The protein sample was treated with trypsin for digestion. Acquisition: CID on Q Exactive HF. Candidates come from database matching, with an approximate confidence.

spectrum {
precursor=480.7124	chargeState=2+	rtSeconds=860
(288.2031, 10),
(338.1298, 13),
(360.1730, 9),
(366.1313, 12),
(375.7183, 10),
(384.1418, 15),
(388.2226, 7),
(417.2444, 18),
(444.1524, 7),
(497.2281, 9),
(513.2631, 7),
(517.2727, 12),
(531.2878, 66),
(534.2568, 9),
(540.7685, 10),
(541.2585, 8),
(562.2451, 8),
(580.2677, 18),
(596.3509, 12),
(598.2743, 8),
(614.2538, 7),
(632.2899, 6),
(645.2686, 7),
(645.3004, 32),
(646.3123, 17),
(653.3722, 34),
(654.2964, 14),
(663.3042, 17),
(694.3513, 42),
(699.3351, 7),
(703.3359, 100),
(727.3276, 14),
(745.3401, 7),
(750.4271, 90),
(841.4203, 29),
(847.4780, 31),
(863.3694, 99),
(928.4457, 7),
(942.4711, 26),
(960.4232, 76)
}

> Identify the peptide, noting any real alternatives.
PC(cam)GEEAAAR (near certain, 99%)

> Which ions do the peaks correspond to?
y4 = 388.2226, b4 = 444.1524, y5 = 517.2727, y6 = 646.3123, y7 = 703.3359, y8 = 863.3694, prec = 960.4232

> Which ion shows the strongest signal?
It is y7 at m/z 703.3359: the last 7 residues (GEEAAAR), charge 1+.

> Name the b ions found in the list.
b4.

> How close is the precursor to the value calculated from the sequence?
By calculation the m/z is 480.7138, which means an error of -2.9 ppm.

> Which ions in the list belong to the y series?
y4, y5, y6, y7 and y8.